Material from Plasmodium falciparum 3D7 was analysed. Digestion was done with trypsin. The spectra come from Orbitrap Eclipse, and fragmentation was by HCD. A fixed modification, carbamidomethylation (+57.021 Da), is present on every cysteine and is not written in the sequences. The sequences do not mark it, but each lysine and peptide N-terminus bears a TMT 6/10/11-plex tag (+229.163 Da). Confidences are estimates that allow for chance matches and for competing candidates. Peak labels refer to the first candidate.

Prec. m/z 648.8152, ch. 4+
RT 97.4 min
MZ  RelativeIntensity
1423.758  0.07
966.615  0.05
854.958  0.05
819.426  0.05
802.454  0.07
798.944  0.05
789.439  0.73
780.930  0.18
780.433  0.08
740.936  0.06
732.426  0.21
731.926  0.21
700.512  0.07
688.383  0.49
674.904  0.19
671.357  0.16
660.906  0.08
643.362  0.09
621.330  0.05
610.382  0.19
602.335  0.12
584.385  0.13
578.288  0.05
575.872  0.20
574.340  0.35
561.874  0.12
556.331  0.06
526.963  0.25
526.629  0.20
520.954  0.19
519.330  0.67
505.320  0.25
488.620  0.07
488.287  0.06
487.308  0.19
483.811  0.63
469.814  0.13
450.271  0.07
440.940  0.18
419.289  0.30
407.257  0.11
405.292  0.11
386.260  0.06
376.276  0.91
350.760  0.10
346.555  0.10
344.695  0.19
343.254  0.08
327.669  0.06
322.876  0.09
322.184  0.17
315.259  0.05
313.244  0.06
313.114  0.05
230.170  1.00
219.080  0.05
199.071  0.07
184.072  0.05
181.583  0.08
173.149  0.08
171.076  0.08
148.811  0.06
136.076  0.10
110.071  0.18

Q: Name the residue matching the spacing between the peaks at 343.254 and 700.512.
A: The residue matching the gap of 357.258 is lysine (K) with a TMT 6/10/11-plex tag, residue mass 357.258.

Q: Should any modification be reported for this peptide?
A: Yes, this peptide carries phosphorylation on S7 and phosphorylation on S13.

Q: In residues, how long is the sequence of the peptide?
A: The peptide is 15 residues long.

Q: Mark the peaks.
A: [(376.276, "y1"), (505.320, "y2"), (343.254, "b1"), (700.512, "b2"), (350.760, "b2++"), (419.289, "b3++"), (966.615, "b4"), (483.811, "b4++"), (322.876, "b4+++"), (519.330, "b5++"), (346.555, "b5+++"), (575.872, "b6++"), (487.308, "y2-H2O"), (488.287, "y2-NH3"), (574.340, "y3-H3PO4"), (688.383, "y4-H3PO4"), (344.695, "y4-H3PO4++"), (819.426, "y5-H3PO4"), (610.382, "b7-H3PO4++"), (674.904, "b8-H3PO4++"), (731.926, "b9-H3PO4++"), (789.439, "b10-H3PO4++"), (854.958, "b11-H3PO4++"), (315.259, "a1"), (110.071, "immonium H"), (230.170, "tag ion"), (732.426, "b9-H3PO4++ 13C")]

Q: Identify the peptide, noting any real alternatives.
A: IKHEAIS[Phospho]ENDMNS[Phospho]EK (confidence 0.99)

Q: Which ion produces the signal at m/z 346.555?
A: The signal at m/z 346.555 is annotated b5+++: the first 5 residues (IKHEA), charge 3+.

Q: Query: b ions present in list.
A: b1, b2, b3, b4, b5 and b6.

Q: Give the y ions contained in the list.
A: y1 and y2.

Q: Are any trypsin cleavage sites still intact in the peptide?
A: 1 altogether: after K2.